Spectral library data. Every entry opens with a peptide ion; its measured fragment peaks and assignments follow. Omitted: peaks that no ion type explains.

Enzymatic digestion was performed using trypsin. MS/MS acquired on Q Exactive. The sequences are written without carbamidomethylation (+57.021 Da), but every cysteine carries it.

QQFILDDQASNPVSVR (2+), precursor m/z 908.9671
> 101.071   377 = a1
> 120.081   790 = F immonium
> 175.119   471 = y1
> 239.114   453 = b2-H2O
> 240.099   341 = b2-NH3
> 257.124   394 = b2
> 268.166   833 = int VSV-H2O
> 286.177   945 = int VSV
> 315.129   125 = int DQA
> 386.182   378 = b3-H2O
> 387.166   547 = b3-NH3
> 404.191   314 = b3
> 430.155   200 = int DDQA
> 557.338   357 = y5
> 829.446   175 = y8
> 957.502   541 = y9
> 1072.535   549 = y10
> 1187.570   999 = y11
> 1300.648   687 = y12
> 1413.734   173 = y13
> 1560.794   280 = y14
Confidence in the match: 99%

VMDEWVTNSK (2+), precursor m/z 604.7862
> 104.054   177 = M immonium
> 129.103   174 = y1-H2O
> 147.113   157 = y1
> 159.092   534 = W immonium
> 203.122   999 = a2
> 231.117   190 = b2
> 234.146   218 = y2
> 331.160   142 = y3-NH3
> 348.188   211 = y3
> 431.158   233 = int DEW
> 449.237   744 = y4
> 548.307   287 = y5
Confidence in the match: 99%

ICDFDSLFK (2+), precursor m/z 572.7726
> 120.082   999 = F immonium
> 129.103   499 = y1-H2O
> 130.087   238 = y1-NH3
> 147.113   317 = y1
> 294.182   118 = y2
> 494.299   71 = y4
> 756.386   64 = y6
> 871.419   95 = y7
> 1031.452   81 = y8
Confidence in the match: 99%